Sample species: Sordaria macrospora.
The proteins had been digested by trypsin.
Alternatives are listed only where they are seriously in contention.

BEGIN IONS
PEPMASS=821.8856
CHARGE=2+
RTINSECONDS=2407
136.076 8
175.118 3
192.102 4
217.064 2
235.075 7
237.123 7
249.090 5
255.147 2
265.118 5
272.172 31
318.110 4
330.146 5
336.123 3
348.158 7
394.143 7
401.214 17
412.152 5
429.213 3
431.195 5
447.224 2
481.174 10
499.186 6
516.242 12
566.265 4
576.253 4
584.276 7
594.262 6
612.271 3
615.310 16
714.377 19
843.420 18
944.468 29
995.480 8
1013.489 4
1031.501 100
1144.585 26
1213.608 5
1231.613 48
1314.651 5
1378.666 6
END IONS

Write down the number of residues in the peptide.
Residue count: 14.

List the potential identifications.
YTM[Oxidation]SLSTEVVDEPR
Est. probability: 99%
Alternatives: none

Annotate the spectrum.
175.12 = y1; 272.17 = y2; 401.21 = y3; 516.24 = y4; 615.31 = y5; 714.38 = y6; 843.42 = y7; 944.47 = y8; 1031.50 = y9; 1144.59 = y10; 1231.61 = y11; 265.12 = b2; 412.15 = b3; 499.19 = b4; 612.27 = b5; 255.15 = y2-NH3; 1013.49 = y9-H2O; 1213.61 = y11-H2O; 1314.65 = y12-CH4SO; 348.16 = b3-CH4SO; 394.14 = b3-H2O; 481.17 = b4-H2O; 594.26 = b5-H2O; 237.12 = a2; 584.28 = a5; 217.06 = internal M[Oxidation]S-H2O; 235.08 = internal M[Oxidation]S; 249.09 = internal TM[Oxidation]; 318.11 = internal TM[Oxidation]S-H2O; 336.12 = internal TM[Oxidation]S; 136.08 = imm. Y

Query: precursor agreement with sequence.
Theoretical m/z = 821.8851, thus error = +0.6 ppm.

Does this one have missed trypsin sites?
Zero.

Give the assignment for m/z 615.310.
m/z 615.310 is assigned as y5, that is, the last 5 residues (VDEPR), charge 1+.

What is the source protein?
Dynein heavy chain, cytoplasmic (SMACR_00761, A0A8S9A2I0), residues 1055 to 1068.